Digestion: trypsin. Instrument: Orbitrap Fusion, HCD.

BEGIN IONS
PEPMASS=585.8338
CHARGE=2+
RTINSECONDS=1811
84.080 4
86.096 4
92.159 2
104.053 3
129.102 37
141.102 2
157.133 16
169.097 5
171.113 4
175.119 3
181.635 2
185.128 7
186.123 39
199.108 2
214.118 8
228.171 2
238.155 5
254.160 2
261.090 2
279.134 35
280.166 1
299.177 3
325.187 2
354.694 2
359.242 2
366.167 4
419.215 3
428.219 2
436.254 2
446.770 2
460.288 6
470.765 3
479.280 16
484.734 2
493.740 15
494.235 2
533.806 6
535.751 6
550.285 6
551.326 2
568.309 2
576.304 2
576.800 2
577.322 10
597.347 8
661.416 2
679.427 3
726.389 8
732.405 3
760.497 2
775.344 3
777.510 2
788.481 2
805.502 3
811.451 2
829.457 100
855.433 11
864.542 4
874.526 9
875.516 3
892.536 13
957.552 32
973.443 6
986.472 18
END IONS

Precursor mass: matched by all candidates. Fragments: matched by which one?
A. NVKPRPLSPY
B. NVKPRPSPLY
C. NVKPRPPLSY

Option A.

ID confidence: 99%
Interpreted peaks: 84.080 [immonium K-NH3], 86.096 [immonium L/I], 186.123 [a2], 214.118 [b2], 228.171 [int. VK], 254.160 [int. PR], 279.134 [y2], 325.187 [b3-NH3], 366.167 [y3], 446.770 [b8++], 470.765 [y8-NH3++], 479.280 [y8++], 576.304 [y5], 577.322 [precursor-NH3++], 732.405 [y6], 777.510 [a7], 788.481 [b7-NH3], 805.502 [b7], 811.451 [y7-H2O], 829.457 [y7], 864.542 [a8], 874.526 [b8-H2O], 875.516 [b8-NH3], 892.536 [b8], 957.552 [y8]